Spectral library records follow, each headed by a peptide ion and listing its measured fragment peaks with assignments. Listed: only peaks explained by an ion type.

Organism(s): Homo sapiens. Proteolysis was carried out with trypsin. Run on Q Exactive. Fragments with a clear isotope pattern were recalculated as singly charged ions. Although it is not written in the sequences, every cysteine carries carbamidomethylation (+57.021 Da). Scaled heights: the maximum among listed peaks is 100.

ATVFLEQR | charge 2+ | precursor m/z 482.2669
72.0814 100 imm. V
74.0607 6 imm. T
86.0969 25 imm. L/I
101.0711 4 imm. Q
102.0552 2 imm. E
120.0809 38 imm. F
145.0970 15 a2
155.0815 7 b2-H2O
173.0923 21 b2
173.1287 10 TV-CO internal
175.1192 13 y1
201.1230 2 TV internal
219.1496 6 VF-CO internal
247.1441 4 VF internal
254.1495 18 b3-H2O
272.1611 2 b3
303.1771 7 y2
432.2200 4 y3
545.3022 10 y4
692.3707 21 y5
791.4401 6 y6
Conf.: 99%

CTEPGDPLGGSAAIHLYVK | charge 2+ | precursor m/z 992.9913
147.1127 7 y1
183.1490 7 PL-CO internal
211.1436 3 PL internal
234.0903 11 a2
244.0743 28 b2-H2O
246.1809 6 y2
251.1503 2 IH internal
262.0852 25 b2
270.1078 33 PGD internal
367.1602 5 PGDP internal
373.1168 43 b3-H2O
391.1272 35 b3
399.1486 3 EPGD internal
409.2445 14 y3
480.2444 7 PGDPL internal
522.3269 7 y4
642.2203 5 b6-H2O
659.3874 21 y5
660.2296 9 b6
772.4698 6 y6
843.5074 4 y7
914.5402 4 y8
1001.5798 4 y9
1058.6023 11 y10
1115.6187 38 y11
1228.7053 6 y12
1325.7577 100 y13
1440.7871 4 y14
1497.8021 3 y15
1576.8459 4 y16-H2O
1594.8583 94 y16
Conf.: 99%